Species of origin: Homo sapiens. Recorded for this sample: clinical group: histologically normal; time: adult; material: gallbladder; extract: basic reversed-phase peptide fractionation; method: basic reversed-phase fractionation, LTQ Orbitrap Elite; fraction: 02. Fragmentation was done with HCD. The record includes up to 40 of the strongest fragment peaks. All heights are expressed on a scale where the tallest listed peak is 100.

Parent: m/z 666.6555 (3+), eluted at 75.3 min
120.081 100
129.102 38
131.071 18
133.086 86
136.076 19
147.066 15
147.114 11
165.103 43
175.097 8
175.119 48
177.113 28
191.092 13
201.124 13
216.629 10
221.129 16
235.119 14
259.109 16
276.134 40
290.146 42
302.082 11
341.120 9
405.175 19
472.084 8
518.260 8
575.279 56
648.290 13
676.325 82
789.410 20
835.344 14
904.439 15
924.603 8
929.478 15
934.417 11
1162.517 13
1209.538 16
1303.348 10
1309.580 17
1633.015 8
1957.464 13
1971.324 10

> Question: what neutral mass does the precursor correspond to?
First m/z − 1.00728, then × 3: 1996.945 Da.

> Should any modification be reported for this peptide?
No reportable modification.

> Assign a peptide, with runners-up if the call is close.
FQVGKEFEEDLTGIDDR
Confidence in the match: very high
Runners-up: n/a

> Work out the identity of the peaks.
ion	m/z
imm(F)	120.081
y6	676.325
y5	575.279
y1	175.119
y2	290.146
b2	276.134
y7	789.410
y3	405.175
y11	1309.580
b10	1209.538
b2-NH3	259.109
y8	904.439
y10	1162.517
y4	518.260

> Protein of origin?
Retinol-binding protein 1 (RBP1, P09455), residues 65 to 81.